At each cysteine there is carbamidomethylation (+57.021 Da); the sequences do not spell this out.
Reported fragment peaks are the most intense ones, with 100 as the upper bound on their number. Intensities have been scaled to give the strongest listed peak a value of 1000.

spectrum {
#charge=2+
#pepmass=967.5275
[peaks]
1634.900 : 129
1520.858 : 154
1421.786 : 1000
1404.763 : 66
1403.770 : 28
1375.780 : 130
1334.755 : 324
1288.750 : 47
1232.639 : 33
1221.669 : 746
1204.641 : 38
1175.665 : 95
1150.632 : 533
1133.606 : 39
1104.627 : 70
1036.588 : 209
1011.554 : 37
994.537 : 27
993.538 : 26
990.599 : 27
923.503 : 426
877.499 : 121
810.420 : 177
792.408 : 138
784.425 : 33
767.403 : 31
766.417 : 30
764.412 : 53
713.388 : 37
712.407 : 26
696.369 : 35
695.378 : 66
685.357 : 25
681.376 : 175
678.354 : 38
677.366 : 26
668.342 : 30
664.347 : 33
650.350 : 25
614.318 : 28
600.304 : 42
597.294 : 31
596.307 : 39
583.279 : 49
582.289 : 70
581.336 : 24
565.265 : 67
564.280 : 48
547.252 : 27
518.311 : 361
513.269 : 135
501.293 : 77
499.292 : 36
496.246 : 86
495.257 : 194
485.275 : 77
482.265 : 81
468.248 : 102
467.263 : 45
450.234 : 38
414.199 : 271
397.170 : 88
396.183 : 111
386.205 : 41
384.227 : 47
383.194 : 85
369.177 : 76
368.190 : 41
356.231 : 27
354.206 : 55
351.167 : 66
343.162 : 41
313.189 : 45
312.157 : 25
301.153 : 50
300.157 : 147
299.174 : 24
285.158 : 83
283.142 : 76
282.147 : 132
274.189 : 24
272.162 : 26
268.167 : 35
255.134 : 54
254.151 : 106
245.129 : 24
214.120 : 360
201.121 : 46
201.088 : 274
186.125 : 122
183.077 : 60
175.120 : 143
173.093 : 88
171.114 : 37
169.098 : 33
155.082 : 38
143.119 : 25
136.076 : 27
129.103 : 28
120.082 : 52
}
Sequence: EAVNVSLANLLT(+27.99)YPFVR
Reliability: 0.90
Formula: C89H140N22O26
Monoisotopic mass: 1933.0309 Da
Precursor error: +4.9 ppm
Explained intensity: 77%
Bond coverage: 14 of 16
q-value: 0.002
Observed mass: 1933.040 Da
Labelled peaks: y1 at 175.120, y2 at 274.189, y4 at 518.311, y5 at 681.376, y6 at 810.420, y7 at 923.503, y8 at 1036.588, y9 at 1150.632, y10 at 1221.669, y11 at 1334.755, y12 at 1421.786, y13 at 1520.858, y14 at 1634.900, b2 at 201.088, b3 at 300.157, b4 at 414.199, b5 at 513.269, b6 at 600.304, b7 at 713.388, b8 at 784.425, b10 at 1011.554, y5-17 at 664.347, y6-18 at 792.408, y9-17 at 1133.606, y10-17 at 1204.641, y12-18 at 1403.770, y12-17 at 1404.763, b2-18 at 183.077, b3-18 at 282.147, b4-17 at 397.170, b5-18 at 495.257, b5-17 at 496.246, b6-18 at 582.289, b6-17 at 583.279, b7-18 at 695.378, b8-18 at 766.417, b8-17 at 767.403, b10-18 at 993.538, a2 at 173.093, a3 at 272.162, a4 at 386.205, a5 at 485.275, int(AV-28) at 143.119, int(AV) at 171.114, int(VN-28) at 186.125, int(VN) at 214.120, int(PF) at 245.129, int(NVS-18) at 283.142, int(AVN) at 285.158, int(LAN) at 299.174, int(NVS) at 301.153, int(VNV) at 313.189, int(AVNV) at 384.227, F immonium at 120.082, Y immonium at 136.076, b10-18 isotope at 994.537

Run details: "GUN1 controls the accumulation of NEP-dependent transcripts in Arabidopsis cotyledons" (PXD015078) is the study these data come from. Sampled organism(s): Arabidopsis thaliana. Digest: trypsin. For these measurements the instrument was Q Exactive.